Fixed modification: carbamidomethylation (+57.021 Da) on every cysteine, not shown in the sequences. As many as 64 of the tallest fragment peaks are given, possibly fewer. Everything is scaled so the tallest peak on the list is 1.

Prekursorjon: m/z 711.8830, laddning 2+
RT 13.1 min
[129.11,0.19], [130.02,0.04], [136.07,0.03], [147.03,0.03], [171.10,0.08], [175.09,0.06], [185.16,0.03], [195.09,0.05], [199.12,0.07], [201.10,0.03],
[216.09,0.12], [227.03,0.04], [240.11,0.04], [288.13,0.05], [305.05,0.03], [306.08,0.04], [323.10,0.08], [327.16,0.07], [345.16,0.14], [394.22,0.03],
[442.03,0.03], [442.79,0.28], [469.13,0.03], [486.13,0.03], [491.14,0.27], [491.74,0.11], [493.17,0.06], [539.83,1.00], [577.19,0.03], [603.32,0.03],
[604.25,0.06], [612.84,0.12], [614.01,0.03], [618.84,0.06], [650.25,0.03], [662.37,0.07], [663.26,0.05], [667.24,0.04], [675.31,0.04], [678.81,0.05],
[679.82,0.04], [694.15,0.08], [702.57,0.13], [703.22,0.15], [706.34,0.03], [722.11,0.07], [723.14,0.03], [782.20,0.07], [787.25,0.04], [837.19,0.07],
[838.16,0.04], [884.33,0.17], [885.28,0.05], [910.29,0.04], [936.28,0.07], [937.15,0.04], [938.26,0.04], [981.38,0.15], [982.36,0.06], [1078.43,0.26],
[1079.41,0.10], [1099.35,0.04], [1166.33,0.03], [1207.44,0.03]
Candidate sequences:
1. SKEPPPPEISVSR (0.99)
Modifications: none | Cleavages seen: 6 of 12 | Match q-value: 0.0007 | Source protein: Smrter, isoform G (Smr, M9PGZ8) | Protein positions: 3416-3428 | Taxon: Drosophila melanogaster | Measured neutral mass: 1421.751 Da | Stretches of unproven order: S1-K2, P7-S12
Ions assigned: 175.09 is y1, 787.25 is y7, 394.22 is y7^2, 884.33 is y8, 442.79 is y8^2, 981.38 is y9, 491.14 is y9^2, 1078.43 is y10, 539.83 is y10^2, 1207.44 is y11, 604.25 is y11^2, 216.09 is b2, 345.16 is b3, 442.03 is b4, 199.12 is b2-NH3, 327.16 is b3-H2O, 702.57 is precursor-H2O^2, 885.28 is y8 isotope, 982.36 is y9 isotope, 1079.41 is y10 isotope

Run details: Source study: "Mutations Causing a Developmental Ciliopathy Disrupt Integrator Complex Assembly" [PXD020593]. Organisms in this study: Drosophila melanogaster and Homo sapiens. Sample details: strain: S2. enzyme=trypsin. Instrument of acquisition: Orbitrap Fusion. Low-resolution MS/MS; allow 0.5 m/z on fragment masses.